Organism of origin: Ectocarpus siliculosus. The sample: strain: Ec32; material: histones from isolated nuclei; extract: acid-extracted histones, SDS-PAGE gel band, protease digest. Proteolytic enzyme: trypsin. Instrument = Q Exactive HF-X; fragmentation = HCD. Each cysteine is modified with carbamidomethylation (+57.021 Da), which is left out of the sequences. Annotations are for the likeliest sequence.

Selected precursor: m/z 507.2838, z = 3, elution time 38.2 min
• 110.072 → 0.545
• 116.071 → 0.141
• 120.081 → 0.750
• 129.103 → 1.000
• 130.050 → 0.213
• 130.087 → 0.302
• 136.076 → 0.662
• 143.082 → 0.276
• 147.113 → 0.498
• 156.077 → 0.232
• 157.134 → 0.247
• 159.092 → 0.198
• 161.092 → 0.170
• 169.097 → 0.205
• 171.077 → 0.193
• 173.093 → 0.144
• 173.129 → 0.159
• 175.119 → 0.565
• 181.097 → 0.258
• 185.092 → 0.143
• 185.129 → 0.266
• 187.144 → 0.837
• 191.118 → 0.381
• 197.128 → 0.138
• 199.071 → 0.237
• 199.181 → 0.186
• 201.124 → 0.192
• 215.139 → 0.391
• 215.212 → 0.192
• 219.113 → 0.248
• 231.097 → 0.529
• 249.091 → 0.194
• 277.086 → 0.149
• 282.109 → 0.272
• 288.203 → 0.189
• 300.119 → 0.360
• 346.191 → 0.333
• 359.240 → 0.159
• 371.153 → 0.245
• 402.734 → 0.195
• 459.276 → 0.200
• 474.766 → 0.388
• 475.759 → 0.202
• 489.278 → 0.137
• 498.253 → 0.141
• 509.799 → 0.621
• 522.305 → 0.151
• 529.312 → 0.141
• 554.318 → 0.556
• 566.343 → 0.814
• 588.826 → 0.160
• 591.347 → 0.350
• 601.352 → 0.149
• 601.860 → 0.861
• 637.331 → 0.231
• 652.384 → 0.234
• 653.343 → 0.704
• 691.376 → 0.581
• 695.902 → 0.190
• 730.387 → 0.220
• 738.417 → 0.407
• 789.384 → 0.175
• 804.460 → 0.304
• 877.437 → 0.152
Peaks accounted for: 110.072 imm. H, 129.103 y1-H2O, 130.050 b1, 130.087 y1-NH3, 147.113 y1, 199.071 b2-H2O, 300.119 b3-H2O, 346.191 y6++, 371.153 b4-H2O, 402.734 y7++, 459.276 y8++, 474.766 b9-H2O++, 509.799 y9++, 554.318 y5, 566.343 y10++, 601.860 y11++, 652.384 y12++, 691.376 y6, 695.902 y13++, 804.460 y7
What it could be: {"[Acetyl]-SSTALTILHGGHRK": 0.99}
Modifications: acetylation on the N-terminus
Elemental formula: C65H110N22O20
Precursor error: +1.9 ppm
Bond coverage: 10 of 13
From protein: TUG ubiquitin-like domain-containing protein (Esi_0245_0032, D7FT66)
Precursor neutral mass: 1518.830 Da